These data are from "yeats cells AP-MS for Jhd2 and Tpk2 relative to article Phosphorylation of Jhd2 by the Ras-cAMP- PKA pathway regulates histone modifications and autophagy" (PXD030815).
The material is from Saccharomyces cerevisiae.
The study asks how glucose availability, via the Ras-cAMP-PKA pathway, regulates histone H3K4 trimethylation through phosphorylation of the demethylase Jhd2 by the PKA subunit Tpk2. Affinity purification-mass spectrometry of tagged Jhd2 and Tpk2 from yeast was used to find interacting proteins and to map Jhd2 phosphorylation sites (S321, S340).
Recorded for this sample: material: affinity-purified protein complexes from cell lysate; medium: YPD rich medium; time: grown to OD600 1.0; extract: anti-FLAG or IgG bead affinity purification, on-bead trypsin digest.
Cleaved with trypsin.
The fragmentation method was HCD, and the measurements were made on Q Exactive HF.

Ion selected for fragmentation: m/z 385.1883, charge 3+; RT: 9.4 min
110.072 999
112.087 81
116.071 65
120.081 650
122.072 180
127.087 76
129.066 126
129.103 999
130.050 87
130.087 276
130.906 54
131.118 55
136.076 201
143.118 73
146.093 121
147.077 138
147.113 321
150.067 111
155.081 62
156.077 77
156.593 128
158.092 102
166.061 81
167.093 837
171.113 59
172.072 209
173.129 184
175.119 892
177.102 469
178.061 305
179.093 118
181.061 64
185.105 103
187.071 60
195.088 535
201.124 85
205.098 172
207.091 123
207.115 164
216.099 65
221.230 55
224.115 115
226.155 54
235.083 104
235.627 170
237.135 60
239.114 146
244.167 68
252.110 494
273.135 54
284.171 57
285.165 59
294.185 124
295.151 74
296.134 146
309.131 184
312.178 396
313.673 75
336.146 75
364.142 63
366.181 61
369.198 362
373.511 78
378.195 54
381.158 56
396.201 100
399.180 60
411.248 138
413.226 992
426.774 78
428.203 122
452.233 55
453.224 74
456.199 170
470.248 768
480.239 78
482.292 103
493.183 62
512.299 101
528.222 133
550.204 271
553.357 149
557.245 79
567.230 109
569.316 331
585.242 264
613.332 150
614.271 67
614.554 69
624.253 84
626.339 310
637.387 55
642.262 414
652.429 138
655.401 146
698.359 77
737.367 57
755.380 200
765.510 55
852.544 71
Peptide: GHGFEGVTH(cam)R, low, 50%; GHGFE(cam)GVTHR, very low, 5%
The doubt is over which residue is modified.
Neutral mass: 1152.543 Da
What each peak is under the best match: 110.072 -> immonium H; 175.119 -> y1; 167.093 -> a2; 470.248 -> y3; 120.081 -> immonium F; 195.088 -> b2; 252.110 -> b3; 177.102 -> internal-GF-CO; 369.198 -> y2; 569.316 -> y4; 626.339 -> y5; 585.242 -> b6; 755.380 -> y6; 173.129 -> internal-VT-CO; 205.098 -> internal-GF; 235.627 -> y3^2; 296.134 -> internal-TH(cam); 528.222 -> b5; 224.115 -> a3; 567.230 -> b6-H2O; 185.105 -> y2^2; 158.092 -> y1-NH3; 201.124 -> internal-VT; 112.087 -> immonium R-NH3; 557.245 -> a6; 480.239 -> y8^2; 313.673 -> y5^2; 453.224 -> y3-NH3; 366.181 -> y9^3; 399.180 -> b4; 187.071 -> internal-EG; 285.165 -> y4^2; 737.367 -> y6-H2O; 452.233 -> y3-H2O; 378.195 -> y6^2